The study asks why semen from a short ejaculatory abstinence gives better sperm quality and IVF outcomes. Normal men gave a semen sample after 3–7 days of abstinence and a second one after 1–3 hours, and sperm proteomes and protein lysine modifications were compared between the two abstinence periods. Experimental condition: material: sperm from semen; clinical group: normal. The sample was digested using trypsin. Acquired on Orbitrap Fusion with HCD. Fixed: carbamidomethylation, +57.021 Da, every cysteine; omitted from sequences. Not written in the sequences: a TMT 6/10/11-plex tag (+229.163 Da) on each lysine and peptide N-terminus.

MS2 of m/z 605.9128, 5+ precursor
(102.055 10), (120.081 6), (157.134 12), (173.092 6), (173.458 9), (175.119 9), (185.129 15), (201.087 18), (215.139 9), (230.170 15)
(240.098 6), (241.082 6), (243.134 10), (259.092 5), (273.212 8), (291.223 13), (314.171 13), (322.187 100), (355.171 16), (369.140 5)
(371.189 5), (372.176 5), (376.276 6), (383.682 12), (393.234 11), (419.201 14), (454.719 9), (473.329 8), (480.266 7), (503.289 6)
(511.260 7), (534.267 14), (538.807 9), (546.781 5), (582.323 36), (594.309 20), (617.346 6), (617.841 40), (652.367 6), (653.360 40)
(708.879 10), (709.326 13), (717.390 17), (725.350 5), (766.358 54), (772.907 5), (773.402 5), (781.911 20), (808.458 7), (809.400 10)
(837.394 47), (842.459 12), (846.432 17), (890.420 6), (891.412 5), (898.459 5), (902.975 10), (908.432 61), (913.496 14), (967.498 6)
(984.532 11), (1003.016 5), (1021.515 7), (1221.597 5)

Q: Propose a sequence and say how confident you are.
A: YSNDGAALAELEEQAASANKPN(+0.98)FR (secure)

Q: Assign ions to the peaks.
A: 175.119 y1, 322.187 y2, 534.267 y4, 503.289 y6^2, 538.807 y7^2, 582.323 y8^2, 617.841 y9^2, 653.360 y10^2, 717.390 y11^2, 781.911 y12^2, 846.432 y13^2, 902.975 y14^2, 967.498 y15^2, 1003.016 y16^2, 393.234 b1, 480.266 b2, 594.309 b3, 766.358 b5, 837.394 b6, 908.432 b7, 1021.515 b8, 1221.597 b10, 419.201 y3-H2O, 708.879 y11-NH3^2, 772.907 y12-H2O^2, 773.402 y12-NH3^2, 890.420 b7-H2O, 891.412 b7-NH3, 809.400 a6, 157.134 int(AL-CO), 173.092 int(AE-CO), 185.129 int(AL), 201.087 int(AE), 215.139 int(EL-CO), 241.082 int(EE-H2O), 243.134 int(EL), 259.092 int(EE), 314.171 int(LAE), 372.176 int(ELE), 102.055 immonium E, 120.081 immonium F, 230.170 intact tag

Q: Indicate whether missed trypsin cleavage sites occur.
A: No missed sites.

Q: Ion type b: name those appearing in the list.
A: b1, b2, b3, b5, b6, b7, b8 and b10.

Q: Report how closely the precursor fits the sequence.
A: m/z calculated: 605.9112. Resulting error: +2.7 ppm.

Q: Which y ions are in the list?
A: y1, y2, y4, y6, y7, y8, y9, y10, y11, y12, y13, y14, y15 and y16.